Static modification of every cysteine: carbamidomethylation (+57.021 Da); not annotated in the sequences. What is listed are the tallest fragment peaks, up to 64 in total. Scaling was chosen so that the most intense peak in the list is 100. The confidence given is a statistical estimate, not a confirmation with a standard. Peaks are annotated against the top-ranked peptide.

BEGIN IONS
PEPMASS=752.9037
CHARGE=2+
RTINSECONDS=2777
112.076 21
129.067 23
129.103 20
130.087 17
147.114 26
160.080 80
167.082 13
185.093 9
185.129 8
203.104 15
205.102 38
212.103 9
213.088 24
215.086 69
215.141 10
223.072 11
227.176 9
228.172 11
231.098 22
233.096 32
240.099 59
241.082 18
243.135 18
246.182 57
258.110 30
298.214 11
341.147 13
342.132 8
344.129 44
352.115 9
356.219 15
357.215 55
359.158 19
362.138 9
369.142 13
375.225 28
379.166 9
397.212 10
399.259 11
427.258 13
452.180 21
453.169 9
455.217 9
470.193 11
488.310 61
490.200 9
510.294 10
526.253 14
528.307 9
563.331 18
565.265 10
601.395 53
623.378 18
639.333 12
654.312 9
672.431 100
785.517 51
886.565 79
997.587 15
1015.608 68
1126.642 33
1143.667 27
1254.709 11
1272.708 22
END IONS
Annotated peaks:
129.103 → y1-H2O
130.087 → y1-NH3
147.114 → y1
185.129 → internal-LA
203.104 → internal-TE-CO
205.102 → a2
213.088 → internal-TE-H2O
215.086 → b2-H2O
215.141 → internal-TL
227.176 → internal-LL
228.172 → y2-H2O
231.098 → internal-TE
233.096 → b2
240.099 → internal-EQ-H2O
243.135 → internal-LE
246.182 → y2
258.110 → internal-EQ
298.214 → internal-LAL
341.147 → internal-TEQ-H2O
344.129 → b3-H2O
356.219 → internal-LLE
357.215 → y3-H2O
359.158 → internal-TEQ
362.138 → b3
375.225 → y3
399.259 → internal-TLAL
427.258 → internal-ALLE
488.310 → y4
490.200 → b4
563.331 → y10-H2O 2+
601.395 → y5
672.431 → y6
785.517 → y7
886.565 → y8
1015.608 → y9
1126.642 → y10-NH3
1143.667 → y10
1254.709 → y11-H2O
1272.708 → y11
Interpretation: MTEQETLALLEVK (99%)
Molecular formula: C65H113N15O23S | Monoisotopic mass: 1503.7854 Da | Precursor error: +4.9 ppm | Intensity explained: 76% | From protein: Transmembrane protein 79 (TMEM79, Q9BSE2) | Taxon: Homo sapiens | Measured neutral mass: 1503.793 Da | Order not fixed by the main ion series: M1-T2

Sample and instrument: Sample from Homo sapiens. Enzyme: trypsin. Fragmented using HCD.